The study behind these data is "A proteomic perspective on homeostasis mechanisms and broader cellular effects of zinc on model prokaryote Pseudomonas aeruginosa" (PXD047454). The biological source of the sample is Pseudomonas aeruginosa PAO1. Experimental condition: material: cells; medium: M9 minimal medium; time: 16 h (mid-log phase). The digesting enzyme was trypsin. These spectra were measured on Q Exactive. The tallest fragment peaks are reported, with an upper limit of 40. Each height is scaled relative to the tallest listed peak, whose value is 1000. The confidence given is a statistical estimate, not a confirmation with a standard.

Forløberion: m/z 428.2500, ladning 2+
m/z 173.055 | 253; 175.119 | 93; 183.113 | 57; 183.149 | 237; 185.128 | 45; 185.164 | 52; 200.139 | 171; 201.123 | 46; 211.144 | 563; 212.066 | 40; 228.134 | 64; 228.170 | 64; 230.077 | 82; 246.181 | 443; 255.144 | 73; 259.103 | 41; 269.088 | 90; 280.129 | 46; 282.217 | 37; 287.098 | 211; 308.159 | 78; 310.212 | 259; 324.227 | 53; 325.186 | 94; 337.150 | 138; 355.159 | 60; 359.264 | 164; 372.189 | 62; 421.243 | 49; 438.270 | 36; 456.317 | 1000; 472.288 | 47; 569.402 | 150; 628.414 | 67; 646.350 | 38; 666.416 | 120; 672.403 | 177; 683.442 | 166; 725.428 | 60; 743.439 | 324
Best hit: GDNLPLVK [99%]
Modified residues: none; Chemical formula: C38H66N10O12; Precursor error: -0.8 ppm; Intensity explained: 73%; Backbone bonds with an ion: 5 of 7; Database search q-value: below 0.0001; Protein match: Rhodanese domain-containing protein (PA5130, Q9HU54); Residues: 132-139; Precursor neutral mass: 854.485 Da
Peak assignments:
b2: 173.055
internal LP-CO: 183.149
internal NL-CO: 200.139
internal LP: 211.144
internal NL: 228.134
y2-H2O: 228.170
internal DN: 230.077
y2: 246.181
a3: 259.103
b3-H2O: 269.088
b3: 287.098
internal PLV: 310.212
internal LPL: 324.227
internal NLP: 325.186
y3: 359.264
internal NLPL: 438.270
y4: 456.317
y5: 569.402
y6-NH3: 666.416
y6: 683.442